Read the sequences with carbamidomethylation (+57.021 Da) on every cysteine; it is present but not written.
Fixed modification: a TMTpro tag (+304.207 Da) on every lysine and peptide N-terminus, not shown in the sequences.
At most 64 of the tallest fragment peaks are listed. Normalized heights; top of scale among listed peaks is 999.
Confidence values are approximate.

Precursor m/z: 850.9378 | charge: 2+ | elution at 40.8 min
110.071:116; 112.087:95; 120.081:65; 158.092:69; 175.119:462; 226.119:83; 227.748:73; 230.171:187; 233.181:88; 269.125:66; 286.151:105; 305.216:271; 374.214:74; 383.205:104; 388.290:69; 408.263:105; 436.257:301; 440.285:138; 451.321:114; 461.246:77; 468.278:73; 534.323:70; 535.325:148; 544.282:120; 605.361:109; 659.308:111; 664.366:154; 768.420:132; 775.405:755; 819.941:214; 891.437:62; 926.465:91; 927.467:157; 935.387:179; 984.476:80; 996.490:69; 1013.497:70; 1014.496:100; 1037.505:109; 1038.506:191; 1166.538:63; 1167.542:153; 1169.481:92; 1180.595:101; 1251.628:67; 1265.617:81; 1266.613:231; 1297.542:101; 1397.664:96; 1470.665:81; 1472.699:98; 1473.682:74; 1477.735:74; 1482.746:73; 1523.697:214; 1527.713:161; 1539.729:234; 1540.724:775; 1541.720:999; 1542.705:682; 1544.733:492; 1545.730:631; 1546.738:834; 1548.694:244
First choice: MVEFDSVQSAQR
Chance of being right: 99%
Modifications: only the fixed ones | Elemental formula: C66[13C]7H118N18[15N]2O24S | Calculated monoisotopic mass: 1699.8524 Da | Intensity explained: 25% | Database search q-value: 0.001 | Source protein: Heterogeneous nuclear ribonucleoprotein L (HNRNPL, P14866) | Residues: 235-246 | Taxon: Homo sapiens
Peak assignments: 175.119 = y1; 374.214 = y3; 461.246 = y4; 775.405 = y7; 1037.505 = y9; 1166.538 = y10; 1265.617 = y11; 436.257 = b1; 535.325 = b2; 664.366 = b3; 926.465 = b5; 1013.497 = b6; 158.092 = y1-17; 286.151 = y2-17; 408.263 = a1; 112.087 = imm. R-17; 120.081 = imm. F; 305.216 = tag ion

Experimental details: Species sampled: Homo sapiens. Digest: trypsin. Fragmented using HCD.